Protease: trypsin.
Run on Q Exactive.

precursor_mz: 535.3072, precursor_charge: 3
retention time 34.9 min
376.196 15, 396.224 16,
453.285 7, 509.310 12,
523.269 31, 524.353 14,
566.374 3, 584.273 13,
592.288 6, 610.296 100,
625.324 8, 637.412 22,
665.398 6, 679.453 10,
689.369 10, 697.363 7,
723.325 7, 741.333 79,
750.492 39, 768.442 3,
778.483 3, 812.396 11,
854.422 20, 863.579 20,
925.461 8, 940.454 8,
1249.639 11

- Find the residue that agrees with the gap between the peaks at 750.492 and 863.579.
  Gap of 113.087 observed, consistent with residue mass 113.084 for leucine or isoleucine (L/I).

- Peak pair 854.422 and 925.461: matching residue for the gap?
  Taking the difference yields 71.039, in agreement with alanine (A), residue mass 71.037.

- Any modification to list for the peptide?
  No, there is none to report.

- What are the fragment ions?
  376.20 y3; 523.27 y4; 610.30 y5; 741.33 y6; 854.42 y7; 925.46 y8; 1249.64 y12; 625.32 y12++; 689.37 y13++; 566.37 b6; 679.45 b7; 750.49 b8; 863.58 b9; 592.29 y5-H2O; 723.33 y6-H2O; 396.22 internal PGGLA; 509.31 internal PGGLAL

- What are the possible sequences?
  ILKPGGLALMSFSNR (prob. 99%)

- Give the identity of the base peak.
  That peak, m/z 610.296, is y5: the last 5 residues (SFSNR), charge 1+.

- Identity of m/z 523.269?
  Peak at m/z 523.269, assigned y4: the last 4 residues (FSNR), charge 1+.

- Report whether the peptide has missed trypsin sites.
  No missed sites.